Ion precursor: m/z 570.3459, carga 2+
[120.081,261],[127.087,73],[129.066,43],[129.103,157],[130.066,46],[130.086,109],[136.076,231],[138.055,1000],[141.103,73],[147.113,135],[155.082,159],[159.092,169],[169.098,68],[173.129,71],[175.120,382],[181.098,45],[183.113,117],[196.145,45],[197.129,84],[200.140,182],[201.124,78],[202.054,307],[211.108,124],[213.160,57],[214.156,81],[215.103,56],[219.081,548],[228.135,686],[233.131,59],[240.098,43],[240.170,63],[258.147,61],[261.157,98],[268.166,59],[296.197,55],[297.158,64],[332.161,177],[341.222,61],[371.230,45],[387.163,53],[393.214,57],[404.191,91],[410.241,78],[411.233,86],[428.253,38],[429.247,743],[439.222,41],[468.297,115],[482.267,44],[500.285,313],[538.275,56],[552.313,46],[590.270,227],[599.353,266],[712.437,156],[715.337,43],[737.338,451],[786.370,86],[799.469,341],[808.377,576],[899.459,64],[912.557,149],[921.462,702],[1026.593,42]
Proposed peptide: INLSLVAPAGGK [high, 99%]
Modifications: none
Calculated mass: 1138.6710 Da
Bond coverage: 9 of 11
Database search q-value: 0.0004
Neutral mass: 1138.677 Da
Labelled peaks: 129.103 -> y1-18 | 130.086 -> y1-17 | 147.113 -> y1 | 200.140 -> a2 | 211.108 -> b2-17 | 228.135 -> b2 | 261.157 -> y3 | 268.166 -> internal VAP | 297.158 -> internal APAG | 341.222 -> b3 | 371.230 -> internal SLVA | 410.241 -> b4-18 | 428.253 -> b4 | 429.247 -> y5 | 500.285 -> y6 | 599.353 -> y7 | 712.437 -> y8 | 799.469 -> y9 | 912.557 -> y10 | 1026.593 -> y11
Looks chimeric with: AM[Oxidation]LAFWNDR/2 at m/z 570.27, with 175.120 -> y1 | 219.081 -> b2 | 404.191 -> y3 | 590.270 -> y4 | 737.338 -> y5 | 808.377 -> y6 | 921.462 -> y7

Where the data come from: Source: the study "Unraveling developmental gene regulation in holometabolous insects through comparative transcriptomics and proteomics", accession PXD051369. The sample material stems from Bombyx mori. Conditions of this sample: material: whole animal; time: pupa, day 3 post-pupation; stage: pupa. Protease used: trypsin. MS instrument: Orbitrap Exploris 480 | fragmentation: HCD.